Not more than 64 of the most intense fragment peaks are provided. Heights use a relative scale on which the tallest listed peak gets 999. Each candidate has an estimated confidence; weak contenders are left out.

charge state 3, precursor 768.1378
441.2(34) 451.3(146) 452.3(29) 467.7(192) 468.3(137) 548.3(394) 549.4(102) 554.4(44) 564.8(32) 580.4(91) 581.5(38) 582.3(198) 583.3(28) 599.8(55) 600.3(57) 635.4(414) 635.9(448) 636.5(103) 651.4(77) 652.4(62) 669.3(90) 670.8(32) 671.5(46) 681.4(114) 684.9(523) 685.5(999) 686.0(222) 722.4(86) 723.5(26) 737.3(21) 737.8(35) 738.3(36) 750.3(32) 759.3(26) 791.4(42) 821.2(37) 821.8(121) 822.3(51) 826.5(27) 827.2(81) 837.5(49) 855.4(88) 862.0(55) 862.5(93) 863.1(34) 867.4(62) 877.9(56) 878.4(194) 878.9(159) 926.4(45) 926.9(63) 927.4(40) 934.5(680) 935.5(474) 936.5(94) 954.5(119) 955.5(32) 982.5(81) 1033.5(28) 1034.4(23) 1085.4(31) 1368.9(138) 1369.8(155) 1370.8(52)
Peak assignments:
451.3	y1
452.3	y1 13C
467.7	y6++
580.4	y2
581.5	y2 13C
599.8	b8++
635.9	b9++
651.4	y3
684.9	b10++
722.4	y4
723.5	y4 13C
826.5	b13++
837.5	y5
862.5	b14++
934.5	y6
935.5	y6 13C
1033.5	y7
1368.9	b10
Matches:
- (+304.21)-LRDLVILAAVPDAAEK(+304.21) (prob. 0.99)
Organism: Streptomyces formicae

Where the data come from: organism=Streptomyces formicae. Recorded for this sample: material: whole-cell biomass; medium: SFM agar; time: 5 days growth. The proteins were cleaved with trypsin. The fragmentation method was CID, and the measurements were made on Orbitrap Eclipse. Fragments were measured at unit resolution, so match them within 0.5 m/z.